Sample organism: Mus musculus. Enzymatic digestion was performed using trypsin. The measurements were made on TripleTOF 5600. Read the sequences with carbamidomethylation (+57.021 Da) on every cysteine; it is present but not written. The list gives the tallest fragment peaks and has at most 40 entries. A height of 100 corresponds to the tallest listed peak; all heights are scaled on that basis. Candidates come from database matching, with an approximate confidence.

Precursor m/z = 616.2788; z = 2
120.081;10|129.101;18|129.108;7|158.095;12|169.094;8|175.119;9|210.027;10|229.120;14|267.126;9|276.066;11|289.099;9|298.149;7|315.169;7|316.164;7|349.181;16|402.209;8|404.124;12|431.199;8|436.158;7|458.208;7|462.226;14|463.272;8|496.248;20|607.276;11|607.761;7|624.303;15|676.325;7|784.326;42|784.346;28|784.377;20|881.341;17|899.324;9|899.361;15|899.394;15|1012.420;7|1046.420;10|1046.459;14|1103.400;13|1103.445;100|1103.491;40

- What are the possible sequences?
  KGFDCQFSSR [almost certain]

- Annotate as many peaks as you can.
  y1 at 175.119; y3 at 349.181; y4 at 496.248; y5 at 624.303; y6 at 784.346; y7 at 899.361; y8 at 1046.420; y9 at 1103.445; y1-NH3 at 158.095; y7-H2O at 881.341; b2-NH3 at 169.094; b3-NH3 at 316.164; b4-NH3 at 431.199; precursor-H2O²⁺ at 607.276; precursor-NH3²⁺ at 607.761; int. DCQ at 404.124; immonium F at 120.081

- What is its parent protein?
  Alpha-mannosidase 2 (Man2a1, P27046), residues 1077 to 1086.